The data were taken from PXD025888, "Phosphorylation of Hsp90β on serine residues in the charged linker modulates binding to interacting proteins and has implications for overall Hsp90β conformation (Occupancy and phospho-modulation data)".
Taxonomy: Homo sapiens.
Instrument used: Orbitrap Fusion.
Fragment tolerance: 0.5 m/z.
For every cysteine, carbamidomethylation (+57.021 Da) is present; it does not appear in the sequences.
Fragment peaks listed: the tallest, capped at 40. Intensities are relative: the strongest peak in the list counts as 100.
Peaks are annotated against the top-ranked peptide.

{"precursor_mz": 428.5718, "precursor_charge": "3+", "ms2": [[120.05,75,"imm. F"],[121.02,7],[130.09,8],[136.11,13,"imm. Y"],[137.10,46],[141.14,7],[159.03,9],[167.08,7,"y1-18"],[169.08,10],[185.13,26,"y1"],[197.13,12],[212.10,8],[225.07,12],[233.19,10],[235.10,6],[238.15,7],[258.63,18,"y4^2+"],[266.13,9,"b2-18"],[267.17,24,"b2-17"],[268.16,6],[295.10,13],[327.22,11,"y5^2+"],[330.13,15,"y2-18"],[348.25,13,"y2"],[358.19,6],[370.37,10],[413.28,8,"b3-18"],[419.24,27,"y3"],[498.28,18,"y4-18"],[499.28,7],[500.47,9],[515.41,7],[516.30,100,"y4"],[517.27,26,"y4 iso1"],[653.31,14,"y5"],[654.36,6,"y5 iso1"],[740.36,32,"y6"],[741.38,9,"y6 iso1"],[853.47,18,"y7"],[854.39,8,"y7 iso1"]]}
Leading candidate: K(+8.01)FFLSHPAYR(+10.01) (confidence 0.99)
Modifications: a heavy SILAC label on K1 and a heavy SILAC label on R10; Intensity explained: 71%; Bonds covered: 7 of 9; Residues whose order the peaks leave open: K1-F3